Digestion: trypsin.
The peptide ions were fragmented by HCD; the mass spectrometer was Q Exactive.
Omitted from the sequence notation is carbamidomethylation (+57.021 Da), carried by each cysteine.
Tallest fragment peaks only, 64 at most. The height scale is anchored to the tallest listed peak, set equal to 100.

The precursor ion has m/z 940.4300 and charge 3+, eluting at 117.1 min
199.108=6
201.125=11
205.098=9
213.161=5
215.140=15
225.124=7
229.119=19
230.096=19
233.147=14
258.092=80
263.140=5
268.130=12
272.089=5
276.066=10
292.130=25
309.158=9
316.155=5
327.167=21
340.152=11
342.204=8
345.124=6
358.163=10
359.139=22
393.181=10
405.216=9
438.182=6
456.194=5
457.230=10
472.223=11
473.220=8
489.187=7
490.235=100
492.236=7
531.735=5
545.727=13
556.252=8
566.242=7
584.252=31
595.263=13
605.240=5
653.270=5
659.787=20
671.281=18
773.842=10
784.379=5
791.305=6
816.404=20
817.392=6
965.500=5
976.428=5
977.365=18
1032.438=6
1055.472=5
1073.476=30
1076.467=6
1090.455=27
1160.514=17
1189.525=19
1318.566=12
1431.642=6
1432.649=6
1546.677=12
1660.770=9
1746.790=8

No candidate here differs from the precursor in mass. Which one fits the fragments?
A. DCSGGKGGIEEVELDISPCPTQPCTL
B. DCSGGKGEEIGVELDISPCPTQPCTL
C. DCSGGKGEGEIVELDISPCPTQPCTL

Select C (DCSGGKGEGEIVELDISPCPTQPCTL).

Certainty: firm
Peaks accounted for: 233.147 [y2] | 393.181 [y3] | 490.235 [y4] | 816.404 [y7] | 976.428 [y8] | 1073.476 [y9] | 1160.514 [y10] | 276.066 [b2] | 605.240 [b6] | 791.305 [b8] | 977.365 [b10] | 489.187 [b10++] | 1090.455 [b11] | 545.727 [b11++] | 1189.525 [b12] | 595.263 [b12++] | 1318.566 [b13] | 659.787 [b13++] | 1431.642 [b14] | 1546.677 [b15] | 773.842 [b15++] | 1746.790 [b17] | 215.140 [y2-H2O] | 472.223 [y4-H2O] | 1055.472 [y9-H2O] | 199.108 [int(PT)] | 201.125 [int(IS)] | 213.161 [int(IV)] | 229.119 [int(VE)] | 230.096 [int(PC-CO)] | 258.092 [int(PC)] | 309.158 [int(PTQ-H2O)] | 316.155 [int(DIS)] | 327.167 [int(PTQ)] | 340.152 [int(ELD-H2O)] | 342.204 [int(EIV)] | 345.124 [int(SPC)] | 358.163 [int(ELD)] | 359.139 [int(CPT)] | 456.194 [int(PCPT)] | 457.230 [int(VELD)] | 584.252 [int(PCPTQ)] | 1432.649 [b14 iso1]